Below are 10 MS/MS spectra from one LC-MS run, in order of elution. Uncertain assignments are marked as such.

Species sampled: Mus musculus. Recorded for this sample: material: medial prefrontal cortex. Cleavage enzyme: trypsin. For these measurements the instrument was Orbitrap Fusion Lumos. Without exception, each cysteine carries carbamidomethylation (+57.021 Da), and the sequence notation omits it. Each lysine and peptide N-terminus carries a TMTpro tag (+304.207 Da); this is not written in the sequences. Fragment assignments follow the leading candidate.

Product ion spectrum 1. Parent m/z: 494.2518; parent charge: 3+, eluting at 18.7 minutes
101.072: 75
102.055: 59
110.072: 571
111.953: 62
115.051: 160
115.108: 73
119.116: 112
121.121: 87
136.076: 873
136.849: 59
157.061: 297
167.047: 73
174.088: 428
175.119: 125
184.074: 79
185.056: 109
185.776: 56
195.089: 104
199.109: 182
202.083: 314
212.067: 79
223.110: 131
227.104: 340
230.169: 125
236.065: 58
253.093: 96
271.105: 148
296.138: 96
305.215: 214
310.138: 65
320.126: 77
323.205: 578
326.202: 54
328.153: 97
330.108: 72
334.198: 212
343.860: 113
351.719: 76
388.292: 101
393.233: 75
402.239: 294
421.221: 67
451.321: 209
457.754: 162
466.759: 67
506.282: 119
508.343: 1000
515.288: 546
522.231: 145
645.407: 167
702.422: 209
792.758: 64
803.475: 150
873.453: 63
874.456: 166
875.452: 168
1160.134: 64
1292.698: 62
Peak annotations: none made
Possible sequences: not identified

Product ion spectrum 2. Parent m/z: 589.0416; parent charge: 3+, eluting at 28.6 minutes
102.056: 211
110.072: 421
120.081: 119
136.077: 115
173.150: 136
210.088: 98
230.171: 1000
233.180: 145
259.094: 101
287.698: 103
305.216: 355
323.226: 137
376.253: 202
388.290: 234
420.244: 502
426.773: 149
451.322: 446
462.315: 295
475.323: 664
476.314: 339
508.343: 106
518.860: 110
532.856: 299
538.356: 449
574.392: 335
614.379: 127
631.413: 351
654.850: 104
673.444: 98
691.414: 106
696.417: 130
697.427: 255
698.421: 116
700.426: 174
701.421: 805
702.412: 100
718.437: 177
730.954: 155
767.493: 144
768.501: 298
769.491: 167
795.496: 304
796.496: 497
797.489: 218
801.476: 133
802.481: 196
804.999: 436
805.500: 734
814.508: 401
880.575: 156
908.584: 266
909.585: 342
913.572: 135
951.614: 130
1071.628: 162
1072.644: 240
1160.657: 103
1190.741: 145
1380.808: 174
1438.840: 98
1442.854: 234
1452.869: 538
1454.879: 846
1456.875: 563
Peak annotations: 451.322 y1 +K, 538.356 y2 +S, 701.421 y3 +Y, 814.508 y4 +I, 913.572 y5 +V, 673.444 y6++ +K, 420.244 b1 +D, 426.773 b2++ +K, 951.614 b3 +V, 476.314 b3++, 532.856 b4++ +I, 614.379 b5++ +Y, 796.496 y4-H2O, 797.489 y4-NH3, 136.077 imm. Y, 305.216 intact tag
Possible sequences:
  DKVIYSK - highly likely, 90%
Monoisotopic mass: 1764.0967 Da

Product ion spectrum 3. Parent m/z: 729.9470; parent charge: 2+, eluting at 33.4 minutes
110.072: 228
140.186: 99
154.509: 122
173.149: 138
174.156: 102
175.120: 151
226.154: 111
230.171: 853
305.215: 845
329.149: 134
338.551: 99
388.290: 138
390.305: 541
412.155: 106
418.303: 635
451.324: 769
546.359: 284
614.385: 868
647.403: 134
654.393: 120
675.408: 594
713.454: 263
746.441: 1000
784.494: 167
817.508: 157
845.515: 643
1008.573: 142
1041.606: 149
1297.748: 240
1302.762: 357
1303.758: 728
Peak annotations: 451.324 y1 +K, 614.385 y2 +Y, 713.454 y3 +V, 784.494 y4 +A, 1041.606 y6 +QE, 418.303 b1 +I, 546.359 b2 +Q, 675.408 b3 +E, 746.441 b4 +A, 845.515 b5 +V, 1008.573 b6 +Y, 390.305 a1, 647.403 a3, 329.149 int. QEA, 305.215 intact tag
Possible sequences:
  IQEAVYK - highly likely, 85%
Monoisotopic mass: 1457.8739 Da

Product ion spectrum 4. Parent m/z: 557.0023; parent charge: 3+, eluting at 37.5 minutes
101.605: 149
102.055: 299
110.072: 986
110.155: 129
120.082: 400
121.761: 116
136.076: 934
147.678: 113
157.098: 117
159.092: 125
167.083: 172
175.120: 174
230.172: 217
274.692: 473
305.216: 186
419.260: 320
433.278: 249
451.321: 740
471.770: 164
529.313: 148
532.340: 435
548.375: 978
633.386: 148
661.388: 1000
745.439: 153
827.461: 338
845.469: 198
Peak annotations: 451.321 y1 +K, 548.375 y2 +P, 274.692 y2++, 419.260 b1 +N, 532.340 b2 +I, 661.388 b3 +E, 845.469 b5 +PS, 827.461 b5-H2O, 633.386 a3, 102.055 imm. E, 136.076 imm. Y, 305.216 intact tag
Possible sequences:
  NIEPSLYPK - highly likely, 90%
Monoisotopic mass: 1667.9744 Da

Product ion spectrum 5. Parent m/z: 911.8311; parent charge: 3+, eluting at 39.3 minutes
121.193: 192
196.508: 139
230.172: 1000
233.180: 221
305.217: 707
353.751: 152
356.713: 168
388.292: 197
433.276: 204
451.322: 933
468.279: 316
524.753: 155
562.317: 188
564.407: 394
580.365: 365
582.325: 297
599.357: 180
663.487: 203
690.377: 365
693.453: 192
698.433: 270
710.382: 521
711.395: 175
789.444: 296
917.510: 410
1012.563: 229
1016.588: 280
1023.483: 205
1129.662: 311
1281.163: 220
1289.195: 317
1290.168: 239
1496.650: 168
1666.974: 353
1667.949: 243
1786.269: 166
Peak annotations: none made
Possible sequences: not identified

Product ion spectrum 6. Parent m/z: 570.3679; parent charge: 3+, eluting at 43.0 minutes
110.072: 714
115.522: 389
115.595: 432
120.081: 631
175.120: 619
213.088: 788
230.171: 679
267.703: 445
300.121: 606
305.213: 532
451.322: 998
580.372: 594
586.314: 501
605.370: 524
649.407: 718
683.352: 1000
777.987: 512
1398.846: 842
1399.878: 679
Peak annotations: none made
Possible sequences: unidentified

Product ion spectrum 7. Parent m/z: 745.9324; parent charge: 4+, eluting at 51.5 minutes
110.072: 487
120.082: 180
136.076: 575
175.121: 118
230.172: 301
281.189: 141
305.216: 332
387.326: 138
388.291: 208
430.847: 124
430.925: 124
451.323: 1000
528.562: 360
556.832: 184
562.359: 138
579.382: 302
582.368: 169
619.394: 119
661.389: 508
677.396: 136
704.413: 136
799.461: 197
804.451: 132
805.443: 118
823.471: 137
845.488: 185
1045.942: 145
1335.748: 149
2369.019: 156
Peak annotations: none made
Possible sequences: unidentified

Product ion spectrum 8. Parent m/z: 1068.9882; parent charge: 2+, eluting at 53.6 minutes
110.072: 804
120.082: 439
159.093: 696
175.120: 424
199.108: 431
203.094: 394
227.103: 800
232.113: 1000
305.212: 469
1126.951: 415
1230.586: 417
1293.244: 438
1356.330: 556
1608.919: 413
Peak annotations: none made
Possible sequences: unidentified

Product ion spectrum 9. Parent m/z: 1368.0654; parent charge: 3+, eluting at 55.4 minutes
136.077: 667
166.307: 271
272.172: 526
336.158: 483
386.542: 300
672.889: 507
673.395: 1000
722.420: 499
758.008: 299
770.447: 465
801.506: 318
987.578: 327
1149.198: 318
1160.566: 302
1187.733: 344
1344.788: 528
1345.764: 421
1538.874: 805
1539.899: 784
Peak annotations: none made
Possible sequences: unassigned

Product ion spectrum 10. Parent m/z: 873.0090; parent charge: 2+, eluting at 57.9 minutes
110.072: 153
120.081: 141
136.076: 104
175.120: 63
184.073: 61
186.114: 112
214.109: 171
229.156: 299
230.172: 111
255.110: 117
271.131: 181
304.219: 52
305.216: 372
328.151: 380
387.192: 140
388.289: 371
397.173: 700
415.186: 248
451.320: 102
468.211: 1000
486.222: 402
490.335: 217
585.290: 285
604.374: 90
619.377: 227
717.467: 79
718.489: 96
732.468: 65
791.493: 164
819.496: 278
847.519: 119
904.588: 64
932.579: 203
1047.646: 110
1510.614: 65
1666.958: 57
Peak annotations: none made
Possible sequences: none found